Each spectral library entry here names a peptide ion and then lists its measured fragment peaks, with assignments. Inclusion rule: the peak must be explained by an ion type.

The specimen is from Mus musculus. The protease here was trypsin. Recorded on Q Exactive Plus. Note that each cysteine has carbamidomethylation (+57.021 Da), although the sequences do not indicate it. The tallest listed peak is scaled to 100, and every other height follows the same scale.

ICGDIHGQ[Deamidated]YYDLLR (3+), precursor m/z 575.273
```
> 136.075=74% [imm(Y)]
> 175.119=64% [y1]
> 333.086=44% [CGD internal]
> 401.287=33% [y3]
> 679.378=13% [y5]
> 805.863=23% [y13^2]
> 842.444=28% [y6]
> 971.482=15% [y7]
> 1028.507=100% [y8]
> 1165.562=34% [y9]
```
Confidence: firm, 99%

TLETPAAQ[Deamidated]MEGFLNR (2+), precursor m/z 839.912
```
> 120.081=16% [imm(F)]
> 141.102=7% [PA-CO internal]
> 169.097=13% [PA internal]
> 175.119=18% [y1]
> 187.144=80% [a2]
> 213.086=16% [ET-H2O internal]
> 215.139=60% [b2]
> 231.097=10% [ET internal]
> 240.135=6% [PAA internal]
> 243.133=7% [LE internal]
> 270.145=4% [TPA internal]
> 344.182=21% [b3]
> 369.177=8% [PAAQ[Deamidated] internal]
> 402.244=3% [y3]
> 427.219=4% [b4-H2O]
> 445.231=4% [b4]
> 606.333=18% [y5]
> 617.799=8% [y11^2]
> 735.382=14% [y6]
> 866.415=23% [y7]
> 977.438=9% [y8-H2O]
> 995.459=24% [y8]
> 1066.498=21% [y9]
> 1137.531=16% [y10]
> 1234.588=100% [y11]
> 1335.642=13% [y12]
> 1464.689=12% [y13]
```
Confidence: firm, 99%

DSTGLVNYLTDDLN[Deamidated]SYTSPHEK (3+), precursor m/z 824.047
```
> 175.072=24% [a2]
> 203.066=20% [b2]
> 214.118=32% [VN internal]
> 250.118=33% [NY-CO internal]
> 272.160=22% [TGL internal]
> 278.113=28% [NY internal]
> 286.104=28% [b3-H2O]
> 343.125=46% [b4-H2O]
> 361.135=24% [b4]
> 377.182=30% [VNY internal]
> 391.197=32% [NYL internal]
> 413.214=24% [y3]
> 456.207=20% [b5-H2O]
> 474.220=29% [b5]
> 510.267=100% [y4]
> 597.298=40% [y5]
> 698.348=69% [y6]
> 861.407=44% [y7]
> 948.442=87% [y8]
> 1063.468=88% [y9]
> 1176.551=28% [y10]
> 1291.580=28% [y11]
> 1406.612=35% [y12]
> 1507.653=73% [y13]
> 1620.738=32% [y14]
```
Confidence: firm, 99%